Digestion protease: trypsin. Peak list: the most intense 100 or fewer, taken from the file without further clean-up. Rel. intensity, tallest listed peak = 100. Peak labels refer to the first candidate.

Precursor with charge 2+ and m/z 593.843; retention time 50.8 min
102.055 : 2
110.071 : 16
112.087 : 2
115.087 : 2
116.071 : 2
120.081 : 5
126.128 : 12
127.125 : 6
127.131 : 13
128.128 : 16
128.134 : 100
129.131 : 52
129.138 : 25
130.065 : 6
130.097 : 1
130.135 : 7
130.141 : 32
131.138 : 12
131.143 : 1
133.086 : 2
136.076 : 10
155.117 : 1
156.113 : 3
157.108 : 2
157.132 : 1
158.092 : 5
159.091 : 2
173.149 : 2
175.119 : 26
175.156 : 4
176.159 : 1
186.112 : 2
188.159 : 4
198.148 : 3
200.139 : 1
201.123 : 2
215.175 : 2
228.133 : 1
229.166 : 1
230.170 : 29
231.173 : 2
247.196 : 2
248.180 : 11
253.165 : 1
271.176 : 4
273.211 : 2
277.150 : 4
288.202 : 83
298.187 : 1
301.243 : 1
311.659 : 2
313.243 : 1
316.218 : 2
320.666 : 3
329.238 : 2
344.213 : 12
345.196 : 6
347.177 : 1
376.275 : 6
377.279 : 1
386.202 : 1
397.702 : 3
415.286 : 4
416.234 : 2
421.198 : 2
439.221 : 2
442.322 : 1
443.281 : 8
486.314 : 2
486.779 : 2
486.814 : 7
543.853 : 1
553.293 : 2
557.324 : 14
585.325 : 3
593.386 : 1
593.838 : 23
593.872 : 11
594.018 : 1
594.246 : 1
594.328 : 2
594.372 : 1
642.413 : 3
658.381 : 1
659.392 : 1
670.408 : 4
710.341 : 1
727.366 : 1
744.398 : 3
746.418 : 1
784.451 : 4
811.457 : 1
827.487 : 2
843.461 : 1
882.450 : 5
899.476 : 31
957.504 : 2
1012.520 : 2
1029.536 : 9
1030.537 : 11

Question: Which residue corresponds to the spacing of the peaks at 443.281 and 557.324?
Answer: The gap equals 114.043 and corresponds to asparagine (N), which has a residue mass of 114.043.

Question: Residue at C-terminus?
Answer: Arginine (R)

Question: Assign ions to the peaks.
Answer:
175.119 y1 +R
288.202 y2 +I
744.398 y6
843.461 y7 +V
344.213 b1 +[+229.1629]-N
443.281 b2 +V
557.324 b3 +N
670.408 b4 +I
784.451 b5 +N
899.476 b6 +D
157.108 y1-H2O
158.092 y1-NH3
271.176 y2-NH3
386.202 y3-NH3
727.366 y6-NH3
882.450 b6-NH3
316.218 a1
415.286 a2
642.413 a4
585.325 p-NH3^2
593.838 p^2
200.139 internal NI-CO
228.133 internal NI
112.087 imm(R-NH3)
230.170 intact tag
126.128 reporter ion
127.125 reporter ion
127.131 reporter ion
128.128 reporter ion
128.134 reporter ion
129.131 reporter ion
129.138 reporter ion
130.135 reporter ion
130.141 reporter ion
131.138 reporter ion
131.143 reporter ion
231.173 intact tag isotope

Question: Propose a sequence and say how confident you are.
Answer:
#1 [+229.1629]-NVNINDIR, confident, 99%

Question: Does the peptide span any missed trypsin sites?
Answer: No missed cleavages.